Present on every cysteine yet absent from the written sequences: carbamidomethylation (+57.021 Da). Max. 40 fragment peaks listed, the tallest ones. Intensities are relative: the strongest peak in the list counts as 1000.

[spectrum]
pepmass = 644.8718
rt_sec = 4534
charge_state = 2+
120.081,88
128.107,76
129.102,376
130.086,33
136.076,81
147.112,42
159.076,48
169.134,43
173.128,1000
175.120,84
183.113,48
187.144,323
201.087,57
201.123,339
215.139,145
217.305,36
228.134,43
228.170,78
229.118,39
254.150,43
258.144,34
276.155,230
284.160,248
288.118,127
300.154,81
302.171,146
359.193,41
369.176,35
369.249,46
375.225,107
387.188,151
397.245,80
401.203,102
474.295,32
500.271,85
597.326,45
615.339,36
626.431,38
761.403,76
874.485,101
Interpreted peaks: 276.155 -> y2 +KE; 375.225 -> y3 +V; 474.295 -> y4 +V; 761.403 -> y7 +SAE; 874.485 -> y8 +L; 201.123 -> b2 +TV; 302.171 -> b3 +T; 258.144 -> y2-H2O; 183.113 -> b2-H2O; 284.160 -> b3-H2O; 397.245 -> b4-H2O; 173.128 -> a2; 159.076 -> int SA; 187.144 -> int TI-CO; 201.087 -> int AE; 215.139 -> int TI; 228.170 -> int VK; 229.118 -> int EV; 288.118 -> int SAE; 300.154 -> int AEV; 387.188 -> int SAEV; 401.203 -> int LSAE
ID: TVTILSAEVVKE [almost certain]
Mods: none
Calculated mass: 1287.7286 Da
Protein: Peptidyl-prolyl cis-trans isomerase (ppiA, B4EZ63)
Position in protein: 179-190
Precursor neutral mass: 1287.729 Da
Stretches of unproven order: T1-V2, S6-E8, K11-E12

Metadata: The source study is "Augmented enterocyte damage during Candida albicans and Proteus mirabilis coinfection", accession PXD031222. The study covers Candida albicans and Proteus mirabilis HI4320. The sample: strain: HI4320; medium: KBM cell culture medium; treatment: none (unconditioned medium); time: 5 h. Protein cleavage by trypsin. Acquisition was done on Q Exactive HF.